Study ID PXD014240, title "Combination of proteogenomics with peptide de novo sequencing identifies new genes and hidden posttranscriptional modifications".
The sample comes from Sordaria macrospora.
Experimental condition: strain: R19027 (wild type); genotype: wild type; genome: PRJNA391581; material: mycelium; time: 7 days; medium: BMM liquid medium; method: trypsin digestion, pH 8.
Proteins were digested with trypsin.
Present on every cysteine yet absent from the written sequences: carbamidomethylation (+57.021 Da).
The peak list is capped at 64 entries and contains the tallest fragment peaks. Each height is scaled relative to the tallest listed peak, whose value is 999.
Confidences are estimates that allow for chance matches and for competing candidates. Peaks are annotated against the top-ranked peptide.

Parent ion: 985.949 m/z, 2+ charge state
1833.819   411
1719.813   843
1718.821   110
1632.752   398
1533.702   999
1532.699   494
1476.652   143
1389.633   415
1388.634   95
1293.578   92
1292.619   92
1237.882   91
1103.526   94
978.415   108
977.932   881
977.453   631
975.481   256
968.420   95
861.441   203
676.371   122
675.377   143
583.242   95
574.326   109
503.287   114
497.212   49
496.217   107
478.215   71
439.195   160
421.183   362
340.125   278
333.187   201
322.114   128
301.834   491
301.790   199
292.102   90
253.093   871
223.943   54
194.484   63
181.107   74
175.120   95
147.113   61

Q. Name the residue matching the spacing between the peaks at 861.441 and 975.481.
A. The separation is 114.040, consistent with asparagine (N) at residue mass 114.043.

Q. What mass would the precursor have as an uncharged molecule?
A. From (m/z − 1.00728) × 2 we get 1969.883 Da.

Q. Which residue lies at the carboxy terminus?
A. Arginine, symbol R.

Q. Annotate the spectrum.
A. 175.120: y1; 333.187: y3; 503.287: y5; 574.326: y6; 675.377: y7; 861.441: y9; 975.481: y10; 1103.526: y11; 1388.634: y14; 1532.699: y16; 1718.821: y18; 1833.819: y19; 253.093: b2; 340.125: b3; 439.195: b4; 496.217: b5; 583.242: b6; 322.114: b3-H2O; 421.183: b4-H2O; 978.415: b10-H2O; 977.453: precursor-NH3 2+

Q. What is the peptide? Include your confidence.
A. HDSVGSGNNQNGETAGLSAR
P(correct): 99%

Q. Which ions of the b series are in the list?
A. b2, b3, b4, b5 and b6.

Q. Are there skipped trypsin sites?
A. Zero.

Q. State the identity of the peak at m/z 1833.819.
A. Ion: y19. m/z: 1833.819. Corresponds to the last 19 residues (DSVGSGNNQNGETAGLSAR), charge 1+.